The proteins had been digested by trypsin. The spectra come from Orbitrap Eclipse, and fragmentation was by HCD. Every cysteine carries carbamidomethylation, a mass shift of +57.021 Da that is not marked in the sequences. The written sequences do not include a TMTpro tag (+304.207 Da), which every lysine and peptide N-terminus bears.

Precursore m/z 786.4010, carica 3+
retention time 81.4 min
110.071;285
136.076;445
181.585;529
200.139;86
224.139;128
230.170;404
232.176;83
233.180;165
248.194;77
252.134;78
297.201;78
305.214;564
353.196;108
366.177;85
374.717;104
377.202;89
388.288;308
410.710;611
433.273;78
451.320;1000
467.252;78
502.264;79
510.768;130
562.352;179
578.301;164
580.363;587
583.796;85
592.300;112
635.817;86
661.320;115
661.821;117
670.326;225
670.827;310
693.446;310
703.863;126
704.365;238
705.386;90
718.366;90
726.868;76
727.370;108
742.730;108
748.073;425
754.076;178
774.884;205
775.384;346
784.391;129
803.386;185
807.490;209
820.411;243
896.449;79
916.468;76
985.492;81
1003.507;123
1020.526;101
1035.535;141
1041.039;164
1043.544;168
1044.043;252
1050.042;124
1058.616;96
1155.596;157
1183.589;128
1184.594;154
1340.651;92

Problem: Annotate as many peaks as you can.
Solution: 451.320 y(1) +K | 580.363 y(2) +E | 693.446 y(3) +L | 807.490 y(4) +N | 705.386 b(3) +ERD | 353.196 b(3)^2+ | 820.411 b(4) +D | 410.710 b(4)^2+ | 467.252 b(5)^2+ +I | 1020.526 b(6) +S | 510.768 b(6)^2+ | 1183.589 b(7) +Y | 592.300 b(7)^2+ | 635.817 b(8)^2+ +S | 562.352 y(2)-H2O | 803.386 b(4)-NH3 | 916.468 b(5)-NH3 | 1003.507 b(6)-NH3 | 670.326 b(9)-H3PO4^2+ | 726.868 b(10)-H3PO4^2+ | 1155.596 a(7) | 136.076 imm. Y | 305.214 tag ion | 670.827 b(9)-H3PO4^2+ isotope | 727.370 b(10)-H3PO4^2+ isotope | 1184.594 b(7) isotope

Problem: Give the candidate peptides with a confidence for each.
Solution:
- ERDDISYSS[Phospho]LNLEK, 0.90
- ERDDISYS[Phospho]SLNLEK, 0.10
Localization is not certain.

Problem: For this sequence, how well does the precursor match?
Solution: The calculated m/z is 786.4009, so the error is +0.1 ppm.

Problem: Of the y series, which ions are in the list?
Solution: y1, y2, y3 and y4.

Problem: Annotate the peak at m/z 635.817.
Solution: m/z 635.817 is b(8)^2+: the first 8 residues (ERDDISYS), charge 2+.

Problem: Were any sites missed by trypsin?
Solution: Missed cleavage count: 1; located after R2.